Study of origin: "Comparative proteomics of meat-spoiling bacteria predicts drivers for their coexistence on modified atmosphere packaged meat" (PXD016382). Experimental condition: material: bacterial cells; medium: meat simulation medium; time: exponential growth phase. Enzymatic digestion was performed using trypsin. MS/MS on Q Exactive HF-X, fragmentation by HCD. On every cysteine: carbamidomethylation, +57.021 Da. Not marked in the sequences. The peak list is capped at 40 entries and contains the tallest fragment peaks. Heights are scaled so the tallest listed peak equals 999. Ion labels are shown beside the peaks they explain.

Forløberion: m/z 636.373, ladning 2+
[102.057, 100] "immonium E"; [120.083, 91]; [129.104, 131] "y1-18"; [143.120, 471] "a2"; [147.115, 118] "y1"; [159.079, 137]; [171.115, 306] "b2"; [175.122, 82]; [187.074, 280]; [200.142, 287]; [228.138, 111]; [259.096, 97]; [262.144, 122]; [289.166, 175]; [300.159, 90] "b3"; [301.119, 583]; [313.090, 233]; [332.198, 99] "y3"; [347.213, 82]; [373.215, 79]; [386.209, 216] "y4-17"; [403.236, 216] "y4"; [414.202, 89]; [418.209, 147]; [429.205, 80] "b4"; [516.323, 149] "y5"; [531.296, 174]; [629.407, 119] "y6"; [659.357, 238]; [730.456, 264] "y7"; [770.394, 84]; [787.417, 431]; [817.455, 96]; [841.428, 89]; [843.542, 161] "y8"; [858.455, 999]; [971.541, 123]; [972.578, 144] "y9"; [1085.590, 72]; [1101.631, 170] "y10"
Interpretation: AVEELTLIAGQK (prob. 99%)
Modified residues: none | Calculated mass: 1270.7133 Da | Cleavages seen: 9 of 11 | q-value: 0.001 | Organism: Brochothrix thermosphacta | Precursor neutral mass: 1270.731 Da